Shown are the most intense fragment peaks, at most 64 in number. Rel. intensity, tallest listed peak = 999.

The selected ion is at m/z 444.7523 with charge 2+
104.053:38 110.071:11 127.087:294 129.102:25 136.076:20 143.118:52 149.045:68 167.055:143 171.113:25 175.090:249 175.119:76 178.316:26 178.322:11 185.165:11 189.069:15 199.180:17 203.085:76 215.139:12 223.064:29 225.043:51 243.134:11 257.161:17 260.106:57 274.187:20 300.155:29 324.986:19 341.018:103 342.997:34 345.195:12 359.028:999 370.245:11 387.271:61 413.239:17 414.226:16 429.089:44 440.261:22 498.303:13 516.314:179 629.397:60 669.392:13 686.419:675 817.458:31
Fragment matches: 175.119: y1 +R, 274.187: y2 +V, 387.271: y3 +L, 516.314: y4 +E, 629.397: y5 +I, 686.419: y6 +G, 817.458: y7 +M, 203.085: b2 +AM, 260.106: b3 +G, 257.161: y2-17, 370.245: y3-17, 498.303: y4-18, 669.392: y6-17, 175.090: a2, 143.118: int(GI-28), 171.113: int(GI), 189.069: int(MG), 215.139: int(IE-28), 243.134: int(IE), 300.155: int(GIE), 413.239: int(GIEL), 104.053: Imm-M
First choice: AMGIELVR
Estimated confidence: very strong
Calculated mass: 887.4899 Da
Precursor mass error: +0.2 ppm
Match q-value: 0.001
Order not fixed by the main ion series: none

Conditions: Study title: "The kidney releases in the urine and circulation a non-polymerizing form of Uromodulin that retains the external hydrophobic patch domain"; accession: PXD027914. Sample details: organism: Homo sapiens; method: Orbitrap Fusion Lumos, trypsin digest, EThcD. Digestion of the proteins employed trypsin. The experiment used HCD for fragmentation.